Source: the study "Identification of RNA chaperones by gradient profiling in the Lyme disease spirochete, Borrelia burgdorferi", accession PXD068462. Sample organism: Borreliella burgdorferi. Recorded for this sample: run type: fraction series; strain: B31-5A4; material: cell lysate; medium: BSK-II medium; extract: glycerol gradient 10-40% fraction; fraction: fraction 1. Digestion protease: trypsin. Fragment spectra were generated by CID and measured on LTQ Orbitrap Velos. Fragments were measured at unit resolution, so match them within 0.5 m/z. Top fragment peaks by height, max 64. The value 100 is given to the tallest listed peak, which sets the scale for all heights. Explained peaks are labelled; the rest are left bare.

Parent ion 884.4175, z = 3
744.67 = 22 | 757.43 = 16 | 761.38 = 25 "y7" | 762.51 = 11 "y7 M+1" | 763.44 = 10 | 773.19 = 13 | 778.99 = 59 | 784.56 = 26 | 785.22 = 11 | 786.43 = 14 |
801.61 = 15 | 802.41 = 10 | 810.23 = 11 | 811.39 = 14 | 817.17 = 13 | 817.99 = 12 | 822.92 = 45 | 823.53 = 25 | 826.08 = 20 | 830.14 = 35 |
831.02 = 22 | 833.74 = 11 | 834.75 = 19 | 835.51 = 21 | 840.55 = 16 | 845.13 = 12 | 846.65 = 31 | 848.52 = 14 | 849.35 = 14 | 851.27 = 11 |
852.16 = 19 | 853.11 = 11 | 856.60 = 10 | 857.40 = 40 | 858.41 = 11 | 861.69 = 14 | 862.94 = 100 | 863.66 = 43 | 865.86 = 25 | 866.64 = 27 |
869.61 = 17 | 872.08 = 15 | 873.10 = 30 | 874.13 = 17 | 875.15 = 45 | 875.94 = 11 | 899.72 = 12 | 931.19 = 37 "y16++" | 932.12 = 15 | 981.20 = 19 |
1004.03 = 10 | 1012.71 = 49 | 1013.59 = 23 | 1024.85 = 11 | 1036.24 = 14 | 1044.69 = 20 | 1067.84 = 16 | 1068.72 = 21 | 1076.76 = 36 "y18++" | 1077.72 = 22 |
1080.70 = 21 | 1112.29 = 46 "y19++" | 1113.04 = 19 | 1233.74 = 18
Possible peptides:
#1 IADQAQYNQMHM(ox)LSDKSASQNVR	85%
#2 IADQAQYNQM(ox)HMLSDKSASQNVR	15%
PTMs: oxidation on M12
Chemical formula: C108H175N35O39S2
Source protein: Flagellin (D5FXZ3)
Order not fixed by the main ion series: I1-Q4, Q6-Y7, N8-K16, S17-R23